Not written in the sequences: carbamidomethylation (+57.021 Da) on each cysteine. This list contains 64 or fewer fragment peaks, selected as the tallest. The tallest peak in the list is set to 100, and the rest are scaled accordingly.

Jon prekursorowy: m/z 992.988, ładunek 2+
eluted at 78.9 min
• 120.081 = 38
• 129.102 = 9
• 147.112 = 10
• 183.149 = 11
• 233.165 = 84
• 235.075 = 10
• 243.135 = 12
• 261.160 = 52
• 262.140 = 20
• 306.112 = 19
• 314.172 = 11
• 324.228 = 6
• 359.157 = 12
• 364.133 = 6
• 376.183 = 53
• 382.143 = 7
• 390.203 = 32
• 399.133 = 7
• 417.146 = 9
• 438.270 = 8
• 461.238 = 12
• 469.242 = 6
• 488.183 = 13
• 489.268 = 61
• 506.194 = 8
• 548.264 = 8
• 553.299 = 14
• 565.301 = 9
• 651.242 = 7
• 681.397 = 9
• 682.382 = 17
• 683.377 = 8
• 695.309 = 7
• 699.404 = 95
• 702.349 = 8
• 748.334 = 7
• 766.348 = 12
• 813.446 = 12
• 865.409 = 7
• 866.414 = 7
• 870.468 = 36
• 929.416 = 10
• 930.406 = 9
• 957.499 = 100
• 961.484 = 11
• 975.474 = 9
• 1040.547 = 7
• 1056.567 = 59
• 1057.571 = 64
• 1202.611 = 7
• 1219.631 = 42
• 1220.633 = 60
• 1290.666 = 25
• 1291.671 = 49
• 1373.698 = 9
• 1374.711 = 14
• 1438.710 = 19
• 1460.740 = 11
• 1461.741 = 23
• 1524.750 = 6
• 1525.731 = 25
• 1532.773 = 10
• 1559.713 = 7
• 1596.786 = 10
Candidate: FLEASM(ox)AYVSGNPILNDK 0.99
Formula: C88H137N21O29S
Monoisotopic mass: 1983.9612 Da
Bond coverage: 14 of 17
From protein: PGR5-like protein 1A (KIW84_042086, A0A9D4XBN5)
Taxon: Pisum sativum
Matched peaks: {"120.081": "immonium F", "129.102": "y1-H2O+", "147.112": "y1+", "233.165": "a2+", "235.075": "internal SM(ox)", "243.135": "internal LE", "261.160": "b2+", "262.140": "y2+", "306.112": "internal ASM(ox)", "314.172": "internal LEA", "324.228": "internal PIL", "359.157": "y3-NH3+", "376.183": "y3+", "382.143": "internal M(ox)AY", "390.203": "b3+", "438.270": "internal NPIL", "461.238": "b4+", "489.268": "y4+", "553.299": "internal PILND", "681.397": "y6-H2O+", "682.382": "y6-NH3+", "695.309": "b6+", "699.404": "y6+", "702.349": "b7-CH4SO+", "748.334": "b7-H2O+", "766.348": "b7+", "813.446": "y7+", "865.409": "b8-CH4SO+", "866.414": "b8-CH4SO+ 13C", "870.468": "y8+", "929.416": "b8+", "957.499": "y9+", "1056.567": "y10+", "1057.571": "y10+ 13C", "1202.611": "y11-NH3+", "1219.631": "y11+", "1220.633": "y11+ 13C", "1290.666": "y12+", "1373.698": "y13-CH4SO+", "1374.711": "y13-CH4SO+ 13C", "1460.740": "y14-CH4SO+", "1524.750": "y14+"}

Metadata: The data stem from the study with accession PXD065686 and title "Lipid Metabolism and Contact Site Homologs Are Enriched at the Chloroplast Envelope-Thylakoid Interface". Organism of origin: Lathyrus oleraceus. Sample details: material: chloroplast membrane fraction; extract: sucrose gradient membrane fraction, in-gel tryptic digest. Proteins were proteolysed with trypsin. MS instrument: Orbitrap Eclipse.